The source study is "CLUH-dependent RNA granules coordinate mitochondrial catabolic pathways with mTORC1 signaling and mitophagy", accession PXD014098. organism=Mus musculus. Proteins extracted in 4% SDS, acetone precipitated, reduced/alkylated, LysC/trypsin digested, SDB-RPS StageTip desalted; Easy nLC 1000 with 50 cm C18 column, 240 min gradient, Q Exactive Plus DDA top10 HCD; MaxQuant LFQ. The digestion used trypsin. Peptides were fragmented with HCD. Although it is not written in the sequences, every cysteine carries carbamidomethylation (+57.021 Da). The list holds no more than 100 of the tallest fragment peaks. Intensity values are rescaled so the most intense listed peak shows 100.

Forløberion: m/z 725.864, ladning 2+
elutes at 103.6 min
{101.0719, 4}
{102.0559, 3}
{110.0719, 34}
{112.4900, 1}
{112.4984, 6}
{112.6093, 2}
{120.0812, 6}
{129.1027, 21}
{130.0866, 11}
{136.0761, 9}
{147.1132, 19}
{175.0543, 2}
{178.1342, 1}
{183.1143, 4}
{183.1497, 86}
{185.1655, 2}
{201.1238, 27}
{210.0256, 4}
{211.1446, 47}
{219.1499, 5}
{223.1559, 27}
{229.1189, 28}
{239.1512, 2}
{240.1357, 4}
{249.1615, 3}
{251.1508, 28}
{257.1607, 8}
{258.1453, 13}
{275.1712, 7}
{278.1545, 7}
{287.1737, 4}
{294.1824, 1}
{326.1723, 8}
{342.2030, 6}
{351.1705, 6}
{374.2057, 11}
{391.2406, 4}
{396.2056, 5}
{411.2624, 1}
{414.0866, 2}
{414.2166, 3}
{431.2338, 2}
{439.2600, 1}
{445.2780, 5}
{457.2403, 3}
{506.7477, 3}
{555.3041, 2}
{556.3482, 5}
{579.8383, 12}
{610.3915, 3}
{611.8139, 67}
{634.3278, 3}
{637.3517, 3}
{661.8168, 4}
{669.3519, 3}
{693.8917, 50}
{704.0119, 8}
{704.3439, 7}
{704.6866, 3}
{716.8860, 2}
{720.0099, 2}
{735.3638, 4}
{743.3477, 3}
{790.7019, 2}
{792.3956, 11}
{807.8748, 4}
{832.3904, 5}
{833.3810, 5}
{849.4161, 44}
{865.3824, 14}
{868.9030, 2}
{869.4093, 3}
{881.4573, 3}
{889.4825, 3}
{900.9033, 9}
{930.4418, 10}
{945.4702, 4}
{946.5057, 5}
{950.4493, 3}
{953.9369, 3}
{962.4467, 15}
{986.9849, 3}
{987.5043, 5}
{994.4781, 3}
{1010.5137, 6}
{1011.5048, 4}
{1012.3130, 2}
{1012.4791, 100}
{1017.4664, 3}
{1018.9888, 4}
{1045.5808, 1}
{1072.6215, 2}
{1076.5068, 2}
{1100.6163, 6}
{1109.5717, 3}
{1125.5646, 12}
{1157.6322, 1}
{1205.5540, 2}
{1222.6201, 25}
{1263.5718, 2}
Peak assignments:
| m/z | ion |
|---|---|
| 102.0559 | E immonium |
| 129.1027 | y1-H2O |
| 130.0866 | y1-NH3 |
| 136.0761 | Y immonium |
| 147.1132 | y1 |
| 201.1238 | a2 |
| 229.1189 | b2 |
| 278.1545 | y2 |
| 326.1723 | b3 |
| 391.2406 | y3 |
| 411.2624 | a4 |
| 431.2338 | internal PIYG |
| 439.2600 | b4 |
| 506.7477 | y9++ |
| 611.8139 | y11++ |
| 634.3278 | y5 |
| 792.3956 | y7 |
| 832.3904 | y8-NH3 |
| 849.4161 | y8 |
| 994.4781 | y9-H2O |
| 1012.4791 | y9 |
| 1125.5646 | y10 |
| 1222.6201 | y11 |
Assignment: VQ(deam)PIYGGTNEIMK, near certain, 98%
Modified residues: deamidation on Q2; Molecular formula: C64H103N15O21S; Calculated mass: 1449.7174 Da; Cleavages seen: 9 of 12; From protein: Long-chain specific acyl-CoA dehydrogenase, mitochondrial (Acadl, P51174); Residues: 407-419; Organism: Mus musculus; Precursor neutral mass: 1449.713 Da; Residues whose order the peaks leave open: V1-Q2, G7-T8, N9-E10